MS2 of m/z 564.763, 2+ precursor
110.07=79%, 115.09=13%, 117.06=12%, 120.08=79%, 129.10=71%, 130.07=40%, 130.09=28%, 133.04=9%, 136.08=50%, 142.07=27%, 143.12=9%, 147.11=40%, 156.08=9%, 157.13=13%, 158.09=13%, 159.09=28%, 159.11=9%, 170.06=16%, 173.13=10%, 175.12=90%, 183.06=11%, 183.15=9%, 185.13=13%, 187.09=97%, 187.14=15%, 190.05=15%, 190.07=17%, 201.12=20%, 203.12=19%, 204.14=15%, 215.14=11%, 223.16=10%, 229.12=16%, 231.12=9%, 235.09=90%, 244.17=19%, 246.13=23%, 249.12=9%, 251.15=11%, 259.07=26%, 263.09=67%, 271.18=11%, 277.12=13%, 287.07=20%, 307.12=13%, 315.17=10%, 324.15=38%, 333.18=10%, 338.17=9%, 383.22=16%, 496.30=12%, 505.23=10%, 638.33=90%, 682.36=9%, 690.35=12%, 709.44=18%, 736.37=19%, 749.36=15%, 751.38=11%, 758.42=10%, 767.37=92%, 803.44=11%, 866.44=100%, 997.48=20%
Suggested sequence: MMVEGSAFTR [99%]
Mods: none
Matched intensity: 38%
Bond coverage: 5 of 9
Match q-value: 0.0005
Marked peaks:
110.07=79% [none], 115.09=13% [none], 117.06=12% [none], 120.08=79% [imm(F)], 129.10=71% [none], 130.07=40% [none], 130.09=28% [none], 133.04=9% [none], 136.08=50% [none], 142.07=27% [none], 143.12=9% [none], 147.11=40% [none], 156.08=9% [none], 157.13=13% [none], 158.09=13% [y1-NH3], 159.09=28% [none], 159.11=9% [none], 170.06=16% [none], 173.13=10% [none], 175.12=90% [y1], 183.06=11% [none], 183.15=9% [none], 185.13=13% [none], 187.09=97% [none], 187.14=15% [none], 190.05=15% [none], 190.07=17% [none], 201.12=20% [none], 203.12=19% [none], 204.14=15% [none], 215.14=11% [none], 223.16=10% [none], 229.12=16% [none], 231.12=9% [none], 235.09=90% [a2], 244.17=19% [none], 246.13=23% [none], 249.12=9% [none], 251.15=11% [none], 259.07=26% [none], 263.09=67% [b2], 271.18=11% [none], 277.12=13% [none], 287.07=20% [none], 307.12=13% [none], 315.17=10% [none], 324.15=38% [none], 333.18=10% [none], 338.17=9% [none], 383.22=16% [none], 496.30=12% [none], 505.23=10% [none], 638.33=90% [y6], 682.36=9% [none], 690.35=12% [none], 709.44=18% [none], 736.37=19% [none], 749.36=15% [y7-H2O], 751.38=11% [none], 758.42=10% [none], 767.37=92% [y7], 803.44=11% [none], 866.44=100% [y8], 997.48=20% [y9]

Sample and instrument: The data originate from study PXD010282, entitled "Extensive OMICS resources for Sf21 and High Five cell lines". The study's record names Spodoptera frugiperda and Trichoplusia ni. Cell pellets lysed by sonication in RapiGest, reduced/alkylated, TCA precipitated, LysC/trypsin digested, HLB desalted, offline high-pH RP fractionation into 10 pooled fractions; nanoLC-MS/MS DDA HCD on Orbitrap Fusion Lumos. Sample conditions: strain: Sf21; material: cells; extract: tryptic peptides, high pH reversed-phase prefractionated; method: MaxQuant Andromeda peak list, HCD FTMS. Protease: trypsin. Note that fragments of known charge are reported as if singly charged.